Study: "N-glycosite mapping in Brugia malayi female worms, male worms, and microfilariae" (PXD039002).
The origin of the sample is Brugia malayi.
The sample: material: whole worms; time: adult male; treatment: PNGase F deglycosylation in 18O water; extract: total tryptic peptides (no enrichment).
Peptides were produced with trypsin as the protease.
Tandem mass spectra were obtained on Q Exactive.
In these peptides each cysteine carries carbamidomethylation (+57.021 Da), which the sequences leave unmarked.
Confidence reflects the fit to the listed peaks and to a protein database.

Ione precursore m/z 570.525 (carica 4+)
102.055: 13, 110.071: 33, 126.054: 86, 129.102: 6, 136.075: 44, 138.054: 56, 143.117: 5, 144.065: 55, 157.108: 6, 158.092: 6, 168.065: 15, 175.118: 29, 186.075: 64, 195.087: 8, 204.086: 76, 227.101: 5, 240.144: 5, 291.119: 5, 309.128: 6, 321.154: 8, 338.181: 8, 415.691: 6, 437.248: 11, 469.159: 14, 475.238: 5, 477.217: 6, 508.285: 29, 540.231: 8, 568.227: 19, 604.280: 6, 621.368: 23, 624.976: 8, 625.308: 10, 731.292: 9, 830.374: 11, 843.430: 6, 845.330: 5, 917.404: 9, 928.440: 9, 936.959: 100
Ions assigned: [(175.118, "y1 +R"), (475.238, "y3 +YH"), (604.280, "y4 +E"), (830.374, "y6 +PE"), (415.691, "y6++"), (917.404, "y7 +S"), (843.430, "b7"), (157.108, "y1-H2O"), (158.092, "y1-NH3"), (138.054, "HexNAc fragment oxonium"), (144.065, "HexNAc fragment oxonium"), (168.065, "HexNAc-2H2O oxonium"), (186.075, "HexNAc-H2O oxonium"), (204.086, "HexNAc oxonium"), (624.976, "Y0+++"), (936.959, "Y0++"), (227.101, "PE internal"), (102.055, "immonium E"), (110.071, "immonium H"), (136.075, "immonium Y"), (625.308, "Y0+++ iso1")]
Shortlist:
1. RQQLESTISPEEYHR and O-linked sugar of composition HexNAc2 (+406.159 Da), position not fixed by the fragments (highly likely)